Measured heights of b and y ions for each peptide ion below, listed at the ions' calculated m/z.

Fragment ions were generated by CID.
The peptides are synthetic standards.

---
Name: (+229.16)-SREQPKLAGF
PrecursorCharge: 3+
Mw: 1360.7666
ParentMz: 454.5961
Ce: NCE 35
masses: [166.086, 223.108, 294.145, 365.706, 380.721, 407.229, 414.232, 445.243, 473.303, 478.280, 523.293, 534.822, 535.324, 570.340, 598.851, 602.346, 632.377]
heights: [17, 27, 8, 2, 36, 7, 3, 32, 1, 23, 4, 37, 16, 100, 46, 2, 4]
label: ["y1", "y2", "y3", "b4++", "y7++", "y4", "b5++", "y8++", "b2", "b6++", "y9++", "b7++", "y5", "b8++", "b9++", "b3", "y6"]

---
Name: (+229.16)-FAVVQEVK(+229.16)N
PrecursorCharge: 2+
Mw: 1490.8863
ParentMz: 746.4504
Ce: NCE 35
masses: [377.239, 448.276, 473.282, 490.319, 547.344, 589.387, 646.413, 680.424, 718.430, 774.471, 846.488, 903.514, 945.557, 1002.582, 1044.625, 1115.662]
heights: [24, 42, 8, 17, 58, 19, 37, 100, 15, 18, 26, 31, 47, 21, 20, 22]
label: ["b1", "b2", "y6++", "y2", "b3", "y3", "b4", "b8++", "y4", "b5", "y5", "b6", "y6", "b7", "y7", "y8"]

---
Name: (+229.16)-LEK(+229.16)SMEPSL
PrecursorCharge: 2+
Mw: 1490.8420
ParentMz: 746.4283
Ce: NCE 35
masses: [316.187, 343.254, 445.229, 458.797, 472.297, 510.783, 524.317, 575.305, 576.270, 588.839, 637.365, 680.881, 829.555, 916.587, 1020.560, 1047.627, 1149.602, 1176.670]
heights: [7, 3, 2, 6, 5, 9, 23, 23, 2, 100, 14, 17, 2, 2, 9, 5, 5, 24]
label: ["y3", "b1", "y4", "b4++", "b2", "y7++", "b5++", "y8++", "y5", "b6++", "b7++", "b8++", "b3", "b4", "y7", "b5", "y8", "b6"]

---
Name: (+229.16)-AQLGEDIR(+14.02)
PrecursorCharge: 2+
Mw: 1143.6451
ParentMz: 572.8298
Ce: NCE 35
masses: [189.135, 301.207, 302.219, 417.246, 429.266, 542.350, 716.394, 728.414, 843.441, 844.452, 956.525]
heights: [3, 1, 57, 1, 2, 2, 1, 3, 100, 5, 3]
label: ["y1", "b1", "y2", "y3", "b2", "b3", "y6", "b5", "b6", "y7", "b7"]

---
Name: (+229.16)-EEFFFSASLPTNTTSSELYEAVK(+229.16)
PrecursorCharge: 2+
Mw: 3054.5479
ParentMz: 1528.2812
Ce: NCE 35
masses: [475.344, 488.255, 546.381, 635.324, 675.424, 782.392, 838.487, 929.461, 951.571, 1016.493, 1080.614, 1087.530, 1167.646, 1174.562, 1211.123, 1254.678, 1284.657, 1287.646, 1355.726, 1384.699, 1456.773, 1485.746, 1570.816, 1599.789, 1671.864, 1700.837, 1768.917, 1801.885, 1882.001, 1888.917, 1969.033]
heights: [2, 6, 8, 15, 6, 24, 10, 28, 10, 26, 4, 27, 8, 44, 1, 12, 1, 23, 10, 2, 8, 6, 4, 3, 3, 1, 100, 2, 11, 1, 12]
label: ["y2", "b2", "y3", "b3", "y4", "b4", "y5", "b5", "y6", "b6", "y7", "b7", "y8", "b8", "y20++", "y9", "y21++", "b9", "y10", "b10", "y11", "b11", "y12", "b12", "y13", "b13", "y14", "b14", "y15", "b15", "y16"]

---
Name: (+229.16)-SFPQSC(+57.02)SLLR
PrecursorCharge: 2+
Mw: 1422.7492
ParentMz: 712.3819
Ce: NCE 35
masses: [288.203, 317.202, 401.287, 464.271, 480.750, 488.319, 554.284, 561.323, 648.350, 689.382, 735.382, 776.414, 863.440, 936.445, 960.493, 1023.477, 1107.562, 1136.561, 1249.645]
heights: [2, 30, 3, 43, 4, 6, 3, 2, 10, 27, 12, 8, 5, 8, 100, 11, 28, 20, 20]
label: ["y2", "b1", "y3", "b2", "y8++", "y4", "y9++", "b3", "y5", "b4", "y6", "b5", "y7", "b6", "y8", "b7", "y9", "b8", "b9"]

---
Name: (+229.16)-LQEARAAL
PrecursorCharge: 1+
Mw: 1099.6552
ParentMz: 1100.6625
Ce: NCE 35
masses: [343.254, 430.277, 471.313, 501.314, 600.355, 630.357, 671.393, 758.416, 827.494, 898.531, 969.568]
heights: [10, 5, 32, 90, 61, 8, 42, 9, 100, 27, 64]
label: ["b1", "y4", "b2", "y5", "b3", "y6", "b4", "y7", "b5", "b6", "b7"]